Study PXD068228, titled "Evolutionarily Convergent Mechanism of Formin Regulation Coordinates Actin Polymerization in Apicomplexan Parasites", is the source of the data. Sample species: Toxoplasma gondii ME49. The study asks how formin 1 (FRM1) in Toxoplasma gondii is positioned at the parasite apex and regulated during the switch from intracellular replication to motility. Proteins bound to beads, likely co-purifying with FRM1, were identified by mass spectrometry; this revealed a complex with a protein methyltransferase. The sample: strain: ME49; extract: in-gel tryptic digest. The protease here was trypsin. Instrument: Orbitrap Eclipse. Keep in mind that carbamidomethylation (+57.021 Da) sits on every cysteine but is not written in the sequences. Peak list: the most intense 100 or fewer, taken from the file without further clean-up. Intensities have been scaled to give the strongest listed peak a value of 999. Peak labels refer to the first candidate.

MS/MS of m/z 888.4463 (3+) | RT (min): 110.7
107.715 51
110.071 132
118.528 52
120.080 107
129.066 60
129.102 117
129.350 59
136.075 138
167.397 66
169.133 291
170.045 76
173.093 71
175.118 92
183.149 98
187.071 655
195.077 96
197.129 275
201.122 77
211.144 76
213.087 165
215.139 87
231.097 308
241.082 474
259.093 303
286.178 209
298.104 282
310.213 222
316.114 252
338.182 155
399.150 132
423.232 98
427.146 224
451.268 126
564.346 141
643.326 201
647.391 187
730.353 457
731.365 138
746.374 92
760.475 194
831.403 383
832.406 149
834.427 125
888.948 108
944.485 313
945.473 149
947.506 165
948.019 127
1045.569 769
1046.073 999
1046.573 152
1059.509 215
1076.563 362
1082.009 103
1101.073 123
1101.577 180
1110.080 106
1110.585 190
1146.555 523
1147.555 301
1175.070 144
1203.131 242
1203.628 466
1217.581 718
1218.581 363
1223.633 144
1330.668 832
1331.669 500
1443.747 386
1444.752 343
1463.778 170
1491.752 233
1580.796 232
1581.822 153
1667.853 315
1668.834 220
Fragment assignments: 110.071 (imm. H); 120.080 (imm. F); 136.075 (imm. Y); 169.133 (int(PV-CO)); 175.118 (y1); 187.071 (int(EG)); 197.129 (int(PV)); 201.122 (int(LS)); 215.139 (int(LT)); 231.097 (a2); 241.082 (b2-H2O); 259.093 (b2); 298.104 (b3-H2O); 310.213 (int(PVI)); 316.114 (b3); 338.182 (int(LSH)); 423.232 (y3); 427.146 (b4-H2O); 451.268 (int(ILSH)); 643.326 (y5); 647.391 (int(PVILSH)); 730.353 (y6); 831.403 (y7); 832.406 (y7 iso1); 834.427 (y15^2); 944.485 (y8); 947.506 (y17^2); 1045.569 (y19^2); 1046.073 (y19^2 iso1); 1046.573 (y19^2 iso2); 1059.509 (y9); 1101.073 (y20-H2O^2); 1101.577 (y20-H2O^2 iso1); 1110.080 (y20^2); 1110.585 (y20^2 iso1); 1146.555 (y10); 1147.555 (y10 iso1); 1203.131 (y22^2); 1203.628 (y22^2 iso1); 1217.581 (y11); 1218.581 (y11 iso1); 1330.668 (y12); 1331.669 (y12 iso1); 1443.747 (y13); 1444.752 (y13 iso1); 1580.796 (y14); 1667.853 (y15)
Matches:
1) EEGEEPVILSHILASDLTSGYTFR (99%)
Molecular formula: C118H183N29O41; Bond coverage: 18 of 23; Protein: Serine protease (TGME49_290840, S8F082); Protein positions: 845-868